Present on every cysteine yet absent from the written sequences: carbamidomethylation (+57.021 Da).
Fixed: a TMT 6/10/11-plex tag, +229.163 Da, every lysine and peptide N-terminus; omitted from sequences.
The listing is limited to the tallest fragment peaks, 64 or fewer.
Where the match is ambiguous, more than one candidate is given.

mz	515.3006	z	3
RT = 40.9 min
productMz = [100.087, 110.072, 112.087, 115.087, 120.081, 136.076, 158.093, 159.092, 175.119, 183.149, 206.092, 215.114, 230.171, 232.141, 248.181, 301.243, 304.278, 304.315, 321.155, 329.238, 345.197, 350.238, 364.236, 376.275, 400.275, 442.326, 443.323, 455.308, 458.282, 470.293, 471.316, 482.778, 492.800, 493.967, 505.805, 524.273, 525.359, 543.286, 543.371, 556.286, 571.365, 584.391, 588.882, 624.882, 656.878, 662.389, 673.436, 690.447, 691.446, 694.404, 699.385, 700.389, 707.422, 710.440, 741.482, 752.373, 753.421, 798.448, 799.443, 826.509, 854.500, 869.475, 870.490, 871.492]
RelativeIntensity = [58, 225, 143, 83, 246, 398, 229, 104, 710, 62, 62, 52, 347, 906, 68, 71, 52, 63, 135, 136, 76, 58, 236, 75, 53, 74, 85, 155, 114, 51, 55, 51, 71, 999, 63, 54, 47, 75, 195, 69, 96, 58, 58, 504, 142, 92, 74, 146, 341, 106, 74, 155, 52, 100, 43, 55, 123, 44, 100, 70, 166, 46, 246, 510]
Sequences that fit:
1) DILRPILM[Oxidation]DGR	0.99
Modified residues: oxidation on M8 | Monoisotopic mass: 1542.8755 Da | Error: +2.9 ppm | Bonds covered: 6 of 10 | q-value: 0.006 | Species: Rattus norvegicus
Identified fragments: immonium R-NH3 at 112.09, y1-NH3 at 158.09, y1 at 175.12, y2-NH3 at 215.11, whole tag at 230.17, y2 at 232.14, b1 at 345.20, b4 2+ at 364.24, b2 at 458.28, prec-CH4SO 3+ at 493.97, y5-CH4SO at 543.29, a3 at 543.37, b3 at 571.37, b9 2+ at 656.88, b4-NH3 at 710.44, y7-CH4SO at 753.42

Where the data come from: In terms of species, the sample is from Rattus norvegicus. Recorded for this sample: material: adenohypophysis; multiplexed conditions: negative control and GnRH (gonadorelin) treated. Proteolysis: trypsin. Instrument = Q Exactive HF; fragmentation = HCD.